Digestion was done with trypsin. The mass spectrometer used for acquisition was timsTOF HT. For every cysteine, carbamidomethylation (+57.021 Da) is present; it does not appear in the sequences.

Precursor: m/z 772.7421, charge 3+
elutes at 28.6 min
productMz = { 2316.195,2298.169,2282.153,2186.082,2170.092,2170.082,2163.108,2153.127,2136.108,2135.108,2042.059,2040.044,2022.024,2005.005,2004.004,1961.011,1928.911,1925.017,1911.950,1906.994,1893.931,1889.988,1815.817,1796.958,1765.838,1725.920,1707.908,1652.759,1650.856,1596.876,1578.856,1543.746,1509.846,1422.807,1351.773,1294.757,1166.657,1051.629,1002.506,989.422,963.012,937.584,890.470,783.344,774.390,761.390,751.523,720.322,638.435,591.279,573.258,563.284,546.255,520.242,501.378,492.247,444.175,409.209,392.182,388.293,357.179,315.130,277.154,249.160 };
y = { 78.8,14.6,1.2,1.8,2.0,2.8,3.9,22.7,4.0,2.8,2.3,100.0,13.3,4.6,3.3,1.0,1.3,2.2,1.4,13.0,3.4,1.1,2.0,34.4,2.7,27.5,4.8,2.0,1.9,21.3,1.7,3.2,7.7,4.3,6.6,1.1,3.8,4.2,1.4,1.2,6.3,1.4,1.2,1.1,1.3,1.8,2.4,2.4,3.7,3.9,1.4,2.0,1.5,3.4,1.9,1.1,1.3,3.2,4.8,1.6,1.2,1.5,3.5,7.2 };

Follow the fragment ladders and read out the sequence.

The neutral mass of the precursor (m/z 772.7421, 3+) is 2315.204 Da.

Beginning at water plus a proton (19.018), read the y ions from the C-terminus:
y? 388.293: +369.275 = a stretch that the mass alone does not identify
y? 501.378: +113.085 = L/I
y? 638.435: +137.057 = H
y? 751.523: +113.088 = L/I
y? 937.584: +186.061 = a gap that could be W, or A + D, or E + G
y? 1051.629: +114.045 = N
y? 1166.657: +115.028 = D
y? 1294.757: +128.100 = K
y? 1351.773: +57.016 = G
y? 1422.807: +71.034 = A
y? 1509.846: +87.039 = S
y? 1596.876: +87.030 = S
y? 1725.920: +129.044 = E
y? 1796.958: +71.038 = A
y? 1925.017: +128.059 = Q
y? 2040.044: +115.027 = D
y? 2153.127: +113.083 = L/I
Gap from the last y ion to MH+: 163.08 = Y

Stepping through the b ions from the N-terminus, beginning from a proton (1.007):
b2 277.154: +276.147 = a gap that could be L/I + Y
b3 392.182: +115.028 = D
b4 520.242: +128.060 = Q
b5 591.279: +71.037 = A
b6 720.322: +129.043 = E
b? 1815.817: +1095.495 = a stretch that the mass alone does not identify
b? 1928.911: +113.094 = L/I
b? 2170.082: +241.171 = a gap that could be K + L/I
The whole peptide (MH+ - H2O) lies 128.12 above the last b ion, matching K

Partial sequence: YLDQAESSAGKDN<gap 186.061>LHL<gap 241.171>K. Any L could be I.

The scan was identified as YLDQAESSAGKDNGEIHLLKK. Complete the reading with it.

The gap of 186.061 is GE, calculated 186.064.
The gap of 241.171 is LK, calculated 241.179.
Peptide mass: 2315.176 Da (calculated).

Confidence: confident
Peaks accounted for:
ion	m/z
y_3	388.29
y_4	501.38
y_5	638.44
y_6	751.52
y_8	937.58
y_9	1051.63
y_10	1166.66
y_11	1294.76
y_12	1351.77
y_13	1422.81
y_14	1509.85
y_15	1596.88
y_16	1725.92
y_17	1796.96
y_18	1925.02
y_18^2	963.01
y_19	2040.04
y_20	2153.13
b_2	277.15
b_3	392.18
b_4	520.24
b_5	591.28
b_6	720.32
b_15^2	783.34
b_17	1815.82
b_18	1928.91
b_20	2170.08
y_15-H2O	1578.86
y_16-H2O	1707.91
y_17-NH3^2	890.47
y_18-H2O	1906.99
y_19-H2O	2022.02
y_20-H2O	2135.11
y_20-NH3	2136.11
a_2	249.16
a_4	492.25
a_5	563.28
prec	2316.20
DQA internal	315.13
LDQ internal	357.18
DQAE internal	444.18